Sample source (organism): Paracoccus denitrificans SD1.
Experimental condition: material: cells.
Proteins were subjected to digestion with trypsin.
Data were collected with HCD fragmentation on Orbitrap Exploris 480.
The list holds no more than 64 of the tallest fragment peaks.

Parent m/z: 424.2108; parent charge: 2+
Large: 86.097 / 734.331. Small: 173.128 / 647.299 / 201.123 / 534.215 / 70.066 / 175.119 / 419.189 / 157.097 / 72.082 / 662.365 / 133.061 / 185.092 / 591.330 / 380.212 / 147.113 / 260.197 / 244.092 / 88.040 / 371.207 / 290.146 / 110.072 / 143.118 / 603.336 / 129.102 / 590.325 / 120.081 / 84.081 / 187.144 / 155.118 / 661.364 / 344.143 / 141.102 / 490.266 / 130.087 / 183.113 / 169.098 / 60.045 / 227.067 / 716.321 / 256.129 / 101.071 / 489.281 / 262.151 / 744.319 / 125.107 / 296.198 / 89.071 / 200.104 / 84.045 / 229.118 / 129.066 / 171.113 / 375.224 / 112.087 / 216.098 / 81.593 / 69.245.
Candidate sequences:
#1 LSLDEDR | 99%
Mods: none | Formula: C34H58N10O15 | Share of listed intensity explained: 62% | Cleavages seen: 6 of 6 | Protein: Beta sliding clamp (Pden_2834, A1B5X4) | Location: 289-295 | Neutral mass: 846.407 Da | Order taken from the database: none
Matched peaks:
imm. S: 60.045
imm. E-18: 84.045
imm. L/I: 86.097
imm. D: 88.040
imm. R-17: 112.087
a2: 173.128
y1: 175.119
b2-18: 183.113
b2: 201.123
internal LD: 229.118
y2: 290.146
b3-18: 296.198
y3: 419.189
y4: 534.215
y5: 647.299
y6-18: 716.321
y6: 734.331